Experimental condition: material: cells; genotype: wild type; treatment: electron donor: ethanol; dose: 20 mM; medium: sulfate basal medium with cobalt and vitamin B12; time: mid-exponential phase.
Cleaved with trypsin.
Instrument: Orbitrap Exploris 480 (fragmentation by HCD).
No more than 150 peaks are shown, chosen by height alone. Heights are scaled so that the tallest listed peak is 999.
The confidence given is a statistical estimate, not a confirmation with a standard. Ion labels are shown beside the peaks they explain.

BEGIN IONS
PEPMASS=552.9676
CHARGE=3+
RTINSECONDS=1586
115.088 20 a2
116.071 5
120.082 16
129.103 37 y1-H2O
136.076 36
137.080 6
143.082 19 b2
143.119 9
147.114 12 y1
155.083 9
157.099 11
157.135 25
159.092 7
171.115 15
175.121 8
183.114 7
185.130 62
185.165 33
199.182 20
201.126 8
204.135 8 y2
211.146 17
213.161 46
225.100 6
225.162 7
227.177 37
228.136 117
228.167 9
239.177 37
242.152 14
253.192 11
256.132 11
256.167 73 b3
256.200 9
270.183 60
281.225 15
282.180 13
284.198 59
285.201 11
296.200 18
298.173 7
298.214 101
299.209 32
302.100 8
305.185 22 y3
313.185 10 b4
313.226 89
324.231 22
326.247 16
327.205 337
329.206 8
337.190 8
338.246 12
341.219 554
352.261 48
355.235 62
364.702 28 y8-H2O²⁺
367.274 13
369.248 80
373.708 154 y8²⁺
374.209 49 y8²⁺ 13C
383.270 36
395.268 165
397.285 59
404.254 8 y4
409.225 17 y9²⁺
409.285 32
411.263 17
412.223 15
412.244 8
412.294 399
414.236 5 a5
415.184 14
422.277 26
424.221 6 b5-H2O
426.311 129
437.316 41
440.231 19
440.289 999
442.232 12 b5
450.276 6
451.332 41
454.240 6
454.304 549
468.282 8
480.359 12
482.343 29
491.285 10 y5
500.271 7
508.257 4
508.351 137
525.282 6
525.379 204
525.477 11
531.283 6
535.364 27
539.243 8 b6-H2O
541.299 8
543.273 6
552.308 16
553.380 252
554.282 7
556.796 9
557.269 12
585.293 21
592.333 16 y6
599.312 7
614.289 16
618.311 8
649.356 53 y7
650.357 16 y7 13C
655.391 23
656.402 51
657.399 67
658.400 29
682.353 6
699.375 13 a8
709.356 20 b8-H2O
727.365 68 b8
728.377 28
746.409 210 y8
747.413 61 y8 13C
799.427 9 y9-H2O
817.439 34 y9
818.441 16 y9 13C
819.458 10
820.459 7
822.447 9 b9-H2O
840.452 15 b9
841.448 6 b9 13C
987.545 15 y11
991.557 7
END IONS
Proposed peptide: AALGEDLGIAPGTSVTGK (prob. 90%)
PTMs: none | Molecular formula: C71H121N19O26 | Explained intensity: 15% | Backbone bonds with an ion: 15 of 17 | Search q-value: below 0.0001 | Order not fixed by the main ion series: D6-L7